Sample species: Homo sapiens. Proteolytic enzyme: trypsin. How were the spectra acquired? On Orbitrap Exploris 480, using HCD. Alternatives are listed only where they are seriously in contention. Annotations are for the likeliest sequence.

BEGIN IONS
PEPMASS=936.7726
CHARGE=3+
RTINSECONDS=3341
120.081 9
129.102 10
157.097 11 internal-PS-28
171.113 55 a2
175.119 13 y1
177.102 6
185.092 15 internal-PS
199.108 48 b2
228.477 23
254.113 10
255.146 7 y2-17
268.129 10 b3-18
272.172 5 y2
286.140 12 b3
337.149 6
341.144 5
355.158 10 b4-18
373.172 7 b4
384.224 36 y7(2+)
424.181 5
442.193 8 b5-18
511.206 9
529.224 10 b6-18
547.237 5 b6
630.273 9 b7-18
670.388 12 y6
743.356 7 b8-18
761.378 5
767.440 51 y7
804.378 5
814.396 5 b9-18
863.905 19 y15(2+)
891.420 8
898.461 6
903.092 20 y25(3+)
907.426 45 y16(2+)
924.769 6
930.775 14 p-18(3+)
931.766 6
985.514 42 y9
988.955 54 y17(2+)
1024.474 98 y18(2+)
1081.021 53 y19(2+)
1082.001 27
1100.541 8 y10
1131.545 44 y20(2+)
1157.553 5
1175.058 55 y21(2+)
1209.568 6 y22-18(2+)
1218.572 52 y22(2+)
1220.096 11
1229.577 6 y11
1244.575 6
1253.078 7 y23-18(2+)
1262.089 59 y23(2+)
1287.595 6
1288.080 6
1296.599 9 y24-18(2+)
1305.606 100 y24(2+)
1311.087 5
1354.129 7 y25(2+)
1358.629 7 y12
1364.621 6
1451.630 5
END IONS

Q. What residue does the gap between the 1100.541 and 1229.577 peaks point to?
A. Gap of 129.036 observed, consistent with residue mass 129.043 for glutamate (E).

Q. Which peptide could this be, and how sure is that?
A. TPSSSSTLAYSPRDEEDSMPPISTPR (near certain)